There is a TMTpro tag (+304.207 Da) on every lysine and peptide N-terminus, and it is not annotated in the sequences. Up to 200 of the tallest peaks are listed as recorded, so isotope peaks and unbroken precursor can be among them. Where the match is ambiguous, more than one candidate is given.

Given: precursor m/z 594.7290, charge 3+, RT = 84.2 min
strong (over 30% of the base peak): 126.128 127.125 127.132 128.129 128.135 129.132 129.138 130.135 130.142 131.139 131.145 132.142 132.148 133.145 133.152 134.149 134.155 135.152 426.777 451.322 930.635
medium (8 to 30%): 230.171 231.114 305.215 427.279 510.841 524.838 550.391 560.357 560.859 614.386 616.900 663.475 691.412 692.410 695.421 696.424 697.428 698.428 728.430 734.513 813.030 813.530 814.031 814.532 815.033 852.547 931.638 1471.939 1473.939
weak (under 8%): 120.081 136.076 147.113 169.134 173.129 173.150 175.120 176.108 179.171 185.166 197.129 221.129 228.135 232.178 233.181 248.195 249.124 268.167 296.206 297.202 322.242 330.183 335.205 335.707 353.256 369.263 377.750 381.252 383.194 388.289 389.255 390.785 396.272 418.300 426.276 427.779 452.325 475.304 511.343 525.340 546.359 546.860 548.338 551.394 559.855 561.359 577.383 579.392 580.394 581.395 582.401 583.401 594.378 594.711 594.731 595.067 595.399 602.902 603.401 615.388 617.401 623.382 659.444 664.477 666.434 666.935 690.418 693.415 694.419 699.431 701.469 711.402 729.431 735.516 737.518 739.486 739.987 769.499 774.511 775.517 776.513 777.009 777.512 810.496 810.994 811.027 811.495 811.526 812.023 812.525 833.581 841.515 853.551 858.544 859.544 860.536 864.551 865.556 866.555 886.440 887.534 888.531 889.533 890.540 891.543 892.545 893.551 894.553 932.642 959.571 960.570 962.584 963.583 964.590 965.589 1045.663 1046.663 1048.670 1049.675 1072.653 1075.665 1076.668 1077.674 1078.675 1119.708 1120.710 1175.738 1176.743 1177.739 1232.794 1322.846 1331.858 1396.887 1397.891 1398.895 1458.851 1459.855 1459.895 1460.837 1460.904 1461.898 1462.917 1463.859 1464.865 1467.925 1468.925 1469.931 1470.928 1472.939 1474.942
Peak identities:
y1 451.322
y2 550.391
y3 663.475
y4 734.513
y5 833.581
y6 930.635
y7 1045.663
b1 737.518
b1^2+ 369.263
b2 852.547
b2^2+ 426.777
b3^2+ 475.304
b4 1048.670
b4^2+ 524.838
b5 1119.708
b5^2+ 560.357
b6 1232.794
b6^2+ 616.900
b7 1331.858
b7^2+ 666.434
precursor^3+ 594.731
internal-PV-CO 169.134
internal-PV 197.129
internal-PVA 268.167
internal-PVAI 381.252
internal-DPVA 383.194
cleaved tag 305.215
reporter ion 126.128
reporter ion 127.125
reporter ion 127.132
reporter ion 128.129
reporter ion 128.135
reporter ion 129.132
reporter ion 129.138
reporter ion 130.135
reporter ion 130.142
reporter ion 131.139
reporter ion 131.145
reporter ion 132.142
reporter ion 132.148
reporter ion 133.145
reporter ion 133.152
reporter ion 134.149
reporter ion 134.155
reporter ion 135.152
b2^2+ M+1 427.279
b2^2+ M+2 427.779
y1 M+1 452.325
b4^2+ M+1 525.340
y2 M+1 551.394
b5^2+ M+1 560.859
b5^2+ M+2 561.359
precursor^3+ M+1 595.067
precursor^3+ M+2 595.399
b6^2+ M+1 617.401
y3 M+1 664.477
b7^2+ M+1 666.935
y4 M+1 735.516
b2 M+1 853.551
y6 M+1 931.638
y6 M+2 932.642
y7 M+1 1046.663
b4 M+1 1049.675
b5 M+1 1120.710
Candidates:
1. KDPVAIVK [99%]
PTMs: only the fixed ones | Bond coverage: 7 of 7 | Protein match: Large ribosomal subunit protein uL13m (Mrpl13, Q9D1P0) | Residues: 98-105 | Protein's organism: Mus musculus | Neutral mass: 1781.165 Da | Order taken from the database: none

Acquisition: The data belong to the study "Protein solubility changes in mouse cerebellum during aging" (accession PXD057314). The material is from Mus musculus. Recorded for this sample: run type: fraction series; material: cerebellum; fraction: 20. Proteins were subjected to digestion with trypsin. The instrument in this experiment was Orbitrap Exploris 480; ions were fragmented by HCD.